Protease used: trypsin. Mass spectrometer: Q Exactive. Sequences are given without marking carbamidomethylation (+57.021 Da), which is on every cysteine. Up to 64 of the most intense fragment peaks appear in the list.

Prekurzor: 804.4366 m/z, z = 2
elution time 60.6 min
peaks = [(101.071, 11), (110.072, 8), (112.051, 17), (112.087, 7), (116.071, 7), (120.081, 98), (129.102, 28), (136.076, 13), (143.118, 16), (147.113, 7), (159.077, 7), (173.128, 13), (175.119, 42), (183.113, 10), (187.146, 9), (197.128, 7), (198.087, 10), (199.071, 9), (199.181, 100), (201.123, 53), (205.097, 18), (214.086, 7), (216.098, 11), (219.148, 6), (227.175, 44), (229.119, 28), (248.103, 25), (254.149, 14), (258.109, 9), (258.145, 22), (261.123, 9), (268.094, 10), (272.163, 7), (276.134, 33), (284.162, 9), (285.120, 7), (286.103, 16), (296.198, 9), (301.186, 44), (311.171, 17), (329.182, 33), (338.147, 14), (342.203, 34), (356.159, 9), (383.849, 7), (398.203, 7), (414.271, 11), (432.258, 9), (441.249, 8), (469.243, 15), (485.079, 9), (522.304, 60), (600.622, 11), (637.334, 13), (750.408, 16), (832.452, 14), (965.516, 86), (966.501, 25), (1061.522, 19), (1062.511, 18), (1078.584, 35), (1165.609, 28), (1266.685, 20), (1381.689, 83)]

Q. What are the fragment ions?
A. 175.119 -> y(1) +R, 522.304 -> y(4) +FTV, 637.334 -> y(5) +D, 750.408 -> y(6) +L, 965.516 -> y(8) +NT, 1078.584 -> y(9) +I, 1165.609 -> y(10) +S, 1266.685 -> y(11) +T, 1381.689 -> y(12) +D, 227.175 -> b(2) +LL, 342.203 -> b(3) +D, 199.181 -> a(2), 173.128 -> SI-CO internal, 183.113 -> SI-H2O internal, 198.087 -> NT-H2O internal, 201.123 -> SI internal, 216.098 -> NT internal, 229.119 -> LD internal, 311.171 -> INT-H2O internal, 329.182 -> INT internal, 112.087 -> immonium R-NH3, 120.081 -> immonium F

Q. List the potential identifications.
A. LLDTSINTLDFTVR (prob. 0.99)

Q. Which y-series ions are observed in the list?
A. y1, y4, y5, y6, y8, y9, y10, y11 and y12.

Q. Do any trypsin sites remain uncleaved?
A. None.